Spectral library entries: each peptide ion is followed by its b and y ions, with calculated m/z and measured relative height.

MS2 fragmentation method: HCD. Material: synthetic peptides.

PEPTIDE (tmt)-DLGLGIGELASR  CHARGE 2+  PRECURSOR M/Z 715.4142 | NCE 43
175.119; 509 y1 / 262.151; 100 y2 / 333.188; 80 y3 / 345.197; 999 b1 / 446.272; 390 y4 /
458.281; 250 b2 / 515.303; 460 b3 / 575.315; 30 y5 / 628.387; 270 b4 / 632.336; 120 y6 /
685.408; 739 b5 / 745.420; 50 y7 / 798.492; 190 b6 / 802.442; 170 y8 / 855.514; 210 b7 /
915.526; 70 y9 / 972.547; 210 y10 / 984.556; 330 b8 / 1085.631; 490 y11 / 1097.640; 50 b9 /
1255.710; 50 b11

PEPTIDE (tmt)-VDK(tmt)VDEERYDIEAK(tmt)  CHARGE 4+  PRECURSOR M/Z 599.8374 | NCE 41
224.160; 20 y2^2+ / 329.239; 170 b1 / 376.276; 490 y1 / 401.265; 180 b3^2+ / 444.266; 470 b2 /
447.313; 689 y2 / 450.800; 140 b4^2+ / 477.273; 130 b8^3+ / 508.313; 999 b5^2+ / 562.319; 130 y7^2+ /
569.970; 559 b10^3+ / 572.834; 460 b6^2+ / 576.355; 569 y3 / 607.665; 40 b11^3+ / 626.840; 350 y8^2+ /
637.356; 320 b7^2+ / 650.679; 90 b12^3+ / 651.695; 150 y12^3+ / 689.440; 599 y4 / 690.037; 60 y13^3+ /
691.362; 380 y9^2+ / 748.875; 80 y10^2+ / 798.409; 70 y11^2+ / 804.466; 210 y5 / 854.451; 100 b10^2+ /
967.530; 180 y6 / 975.515; 90 b12^2+

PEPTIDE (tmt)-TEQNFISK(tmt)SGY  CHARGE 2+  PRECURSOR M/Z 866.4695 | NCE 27
331.218; 260 b1 / 460.260; 480 b2 / 588.319; 310 b3 / 683.393; 260 y4 / 701.364; 20 y10^2+ /
702.362; 350 b4 / 703.906; 999 b8^2+ / 747.422; 819 b9^2+ / 770.425; 809 y5 / 775.933; 709 b10^2+ /
849.430; 599 b5 / 883.509; 400 y6 / 962.514; 579 b6 / 1030.577; 270 y7 / 1049.547; 180 b7 /
1144.620; 330 y8 / 1272.679; 360 y9 / 1401.721; 290 y10

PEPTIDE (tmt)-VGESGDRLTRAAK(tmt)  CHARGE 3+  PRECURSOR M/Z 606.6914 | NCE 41
329.239; 466 b1 / 376.276; 733 y1 / 386.260; 200 b2 / 447.313; 300 y2 / 515.303; 333 b3 /
518.350; 500 y3 / 522.846; 999 y7^2+ / 580.359; 100 y8^2+ / 602.335; 200 b4 / 652.386; 166 y10^2+ /
721.899; 166 b12^2+ / 745.418; 200 y12^2+ / 774.383; 799 b6 / 888.583; 100 y6

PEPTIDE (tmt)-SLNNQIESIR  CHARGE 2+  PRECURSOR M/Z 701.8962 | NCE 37
175.119; 999 y1 / 288.203; 80 y2 / 317.202; 470 b1 / 375.235; 500 y3 / 430.286; 290 b2 /
504.278; 140 y4 / 544.329; 350 b3 / 617.362; 120 y5 / 658.372; 370 b4 / 745.420; 100 y6 /
786.431; 819 b5 / 859.463; 170 y7 / 899.515; 230 b6 / 973.506; 250 y8 / 1028.557; 290 b7 /
1086.590; 250 y9 / 1115.589; 200 b8

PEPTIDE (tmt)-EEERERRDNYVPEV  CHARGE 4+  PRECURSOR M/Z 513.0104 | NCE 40
118.086; 509 y1 / 247.129; 30 y2 / 344.182; 160 y3 / 359.213; 160 b1 / 387.203; 90 b4^2+ /
405.553; 210 b7^3+ / 443.895; 230 b8^3+ / 451.724; 130 b5^2+ / 481.909; 599 b9^3+ / 488.255; 470 b2 /
521.262; 849 y12^3+ / 529.775; 70 b6^2+ / 536.264; 999 b10^3+ / 564.276; 140 y13^3+ / 569.287; 649 b11^3+ /
601.638; 110 b12^3+ / 607.826; 40 b7^2+ / 617.298; 110 b3 / 644.652; 200 b13^3+ / 773.399; 50 b4 /
781.390; 120 y12^2+ / 803.892; 50 b10^2+

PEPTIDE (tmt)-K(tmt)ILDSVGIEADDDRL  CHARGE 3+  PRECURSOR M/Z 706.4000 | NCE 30
132.102; 42 y1 / 288.203; 267 y2 / 294.218; 56 b1^2+ / 350.760; 98 b2^2+ / 403.230; 549 y3 /
407.302; 141 b3^2+ / 464.815; 999 b4^2+ / 508.331; 281 b5^2+ / 518.257; 183 y4 / 557.865; 338 b6^2+ /
586.376; 450 b7^2+ / 633.284; 42 y5 / 642.918; 267 b8^2+ / 704.321; 141 y6 / 742.958; 84 b10^2+ /
800.472; 183 b11^2+ / 833.364; 169 y7 / 857.985; 436 b12^2+ / 915.498; 169 b13^2+ / 946.448; 42 y8 /
1003.469; 183 y9 / 1102.537; 42 y10 / 1189.570; 155 y11 / 1304.596; 56 y12

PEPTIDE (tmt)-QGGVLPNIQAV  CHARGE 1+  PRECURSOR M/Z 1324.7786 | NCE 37
317.182; 10 y3 / 358.229; 210 b1 / 415.250; 110 b2 / 472.272; 529 b3 / 571.340; 999 b4 /
641.362; 30 y6 / 684.424; 549 b5 / 781.477; 30 b6 / 895.520; 190 b7 / 1008.604; 30 b8 /
1136.662; 20 b9

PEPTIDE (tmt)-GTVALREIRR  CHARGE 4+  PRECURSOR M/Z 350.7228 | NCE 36
166.114; 20 y2^2+ / 175.119; 859 y1 / 222.656; 519 y3^2+ / 287.192; 559 b1 / 305.195; 30 y7^3+ /
331.220; 20 y2 / 338.217; 30 y8^3+ / 371.900; 40 y9^3+ / 388.239; 999 b2 / 414.269; 160 b6^2+ /
444.304; 50 y3 / 457.288; 120 y7^2+ / 478.790; 30 b7^2+ / 487.308; 360 b3 / 506.822; 40 y8^2+ /
558.345; 280 b4 / 573.347; 40 y4 / 671.429; 90 b5

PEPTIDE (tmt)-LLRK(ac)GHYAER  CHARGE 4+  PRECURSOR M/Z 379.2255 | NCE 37
175.119; 509 y1 / 269.635; 30 y4^2+ / 304.162; 260 y2 / 306.723; 80 b3^2+ / 326.213; 40 b6^3+ /
338.164; 40 y5^2+ / 343.254; 320 b1 / 366.675; 20 y6^2+ / 375.199; 999 y3 / 391.776; 80 b4^2+ /
420.287; 350 b5^2+ / 451.728; 50 y7^2+ / 456.338; 100 b2 / 488.816; 500 b6^2+ / 529.778; 20 y8^2+ /
538.262; 529 y4 / 586.320; 80 y9^2+ / 612.439; 90 b3 / 675.321; 20 y5 / 732.342; 40 y6 /
839.566; 70 b5